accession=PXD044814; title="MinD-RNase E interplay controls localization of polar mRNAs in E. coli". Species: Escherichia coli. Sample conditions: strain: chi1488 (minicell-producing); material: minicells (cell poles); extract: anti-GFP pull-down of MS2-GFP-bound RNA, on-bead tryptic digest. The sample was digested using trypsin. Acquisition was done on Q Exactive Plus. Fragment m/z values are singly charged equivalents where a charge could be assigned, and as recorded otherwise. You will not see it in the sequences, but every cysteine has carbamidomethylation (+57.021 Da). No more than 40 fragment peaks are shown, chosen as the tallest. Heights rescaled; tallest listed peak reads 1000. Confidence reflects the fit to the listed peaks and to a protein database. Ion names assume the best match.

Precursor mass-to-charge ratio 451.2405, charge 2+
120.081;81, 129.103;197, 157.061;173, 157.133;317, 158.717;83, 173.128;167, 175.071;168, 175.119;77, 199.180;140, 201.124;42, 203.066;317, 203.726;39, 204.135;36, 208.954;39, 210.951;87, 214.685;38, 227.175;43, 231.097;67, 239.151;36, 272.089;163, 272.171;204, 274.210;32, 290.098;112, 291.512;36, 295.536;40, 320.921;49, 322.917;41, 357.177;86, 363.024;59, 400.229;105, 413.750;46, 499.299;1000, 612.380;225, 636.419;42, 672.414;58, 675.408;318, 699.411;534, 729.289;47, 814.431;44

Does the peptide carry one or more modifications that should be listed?
No modifications to list.

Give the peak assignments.
internal-SI-CO	173.13
a2	175.07
y1	175.12
internal-SI	201.12
b2	203.07
b3-H2O	272.09
y2	272.17
b3	290.10
y3	400.23
y4	499.30
y5	612.38
y6	699.41
y7	814.43

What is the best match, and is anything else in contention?
* SDSIVQPR (99%)

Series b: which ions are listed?
b2 and b3.

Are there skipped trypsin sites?
The peptide contains none.

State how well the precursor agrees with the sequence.
The error is -0.1 ppm, given a calculated m/z of 451.2405.